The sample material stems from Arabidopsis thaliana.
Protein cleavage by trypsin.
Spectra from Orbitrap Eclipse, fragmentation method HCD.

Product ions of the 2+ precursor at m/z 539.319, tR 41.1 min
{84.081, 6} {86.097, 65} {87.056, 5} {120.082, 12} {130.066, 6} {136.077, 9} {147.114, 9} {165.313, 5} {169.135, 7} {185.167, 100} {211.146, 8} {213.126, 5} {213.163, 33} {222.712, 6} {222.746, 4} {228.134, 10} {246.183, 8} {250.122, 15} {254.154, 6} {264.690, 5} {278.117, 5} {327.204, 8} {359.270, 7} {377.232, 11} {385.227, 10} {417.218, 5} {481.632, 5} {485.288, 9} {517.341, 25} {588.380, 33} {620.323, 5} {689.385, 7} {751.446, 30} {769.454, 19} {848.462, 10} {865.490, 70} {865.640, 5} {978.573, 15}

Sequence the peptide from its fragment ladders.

For precursor m/z 539.319 and charge 2+: neutral mass 1076.623 Da.

Take water plus a proton (19.018) as the start and read the y series from the C-terminus:
y1 147.114: +128.096 = K
y2 246.183: +99.069 = V
y3 359.270: +113.087 = L/I
y5 517.341: +158.071 = a gap, perhaps A + S, or G + T
y6 588.380: +71.039 = A
y7 751.446: +163.066 = Y
y8 865.490: +114.044 = N
y9 978.573: +113.083 = L/I
From: last y ion; to: whole peptide (MH+); difference: 99.06 = V

b series, read from the N-terminus, beginning at a proton (1.007):
b2 213.163: +212.156 = a gap, perhaps L/I + V
b3 327.204: +114.041 = N

From these steps alone: VLNYA[158.071 Da]LVK. L stands for leucine or isoleucine, which have the same mass.

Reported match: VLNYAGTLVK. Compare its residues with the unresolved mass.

158.071: GT, 158.069 by calculation
Total: 1076.623 Da calculated, 1076.623 Da from the precursor.

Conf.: 0.99
Peak assignments:
ion	m/z
a2+	185.17
y8+	865.49
imm L/I	86.10
b2+	213.16
y6+	588.38
y7+	751.45
y5+	517.34
y9+	978.57
internal NY-CO	250.12
y8-NH3+	848.46
imm Y	136.08
y1+	147.11
b3+	327.20
y2+	246.18
y3+	359.27
imm K-NH3	84.08
imm N	87.06
internal NY	278.12